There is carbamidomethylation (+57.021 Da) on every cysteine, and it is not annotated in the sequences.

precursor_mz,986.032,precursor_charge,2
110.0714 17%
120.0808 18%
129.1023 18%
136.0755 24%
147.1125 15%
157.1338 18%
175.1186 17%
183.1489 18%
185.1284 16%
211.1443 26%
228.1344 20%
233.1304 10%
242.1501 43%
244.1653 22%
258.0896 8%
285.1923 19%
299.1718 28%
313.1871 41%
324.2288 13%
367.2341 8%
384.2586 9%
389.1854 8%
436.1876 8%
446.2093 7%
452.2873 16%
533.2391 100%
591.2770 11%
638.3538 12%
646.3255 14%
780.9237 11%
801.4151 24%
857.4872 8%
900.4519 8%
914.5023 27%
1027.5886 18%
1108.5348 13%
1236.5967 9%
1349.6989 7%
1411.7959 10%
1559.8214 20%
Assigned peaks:
- 147.11: y1
- 436.19: y3
- 533.24: y4
- 646.33: y5
- 1108.53: y9
- 1236.60: y10
- 1559.82: y13
- 185.13: b2
- 242.15: b3
- 313.19: b4
- 129.10: y1-H2O
- 157.13: a2
- 285.19: a4
- 183.15: internal PL-CO
- 211.14: internal PL
- 228.13: internal GAV
- 258.09: internal PC
- 299.17: internal IQG
- 324.23: internal PLI
- 452.29: internal PLIQ
- 638.35: internal PLIQGE
- 136.08: imm(Y)
Putative peptide: AIGAVPLIQGEYIIPCEK
ID confidence: very strong
Modified residues: only the fixed ones
Molecular formula: C90H147N21O26S
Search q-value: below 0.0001
From protein: Cathepsin D (A5HC45)
Position in protein: 211-228
Species: Oryctolagus cuniculus
Precursor neutral mass: 1970.049 Da

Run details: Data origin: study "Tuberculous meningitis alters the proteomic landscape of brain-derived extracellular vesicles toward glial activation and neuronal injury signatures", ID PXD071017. The sample is from Oryctolagus cuniculus. Sample conditions: material: brain-derived extracellular vesicles. Proteolysis: trypsin. The spectra were recorded on Orbitrap Exploris 240.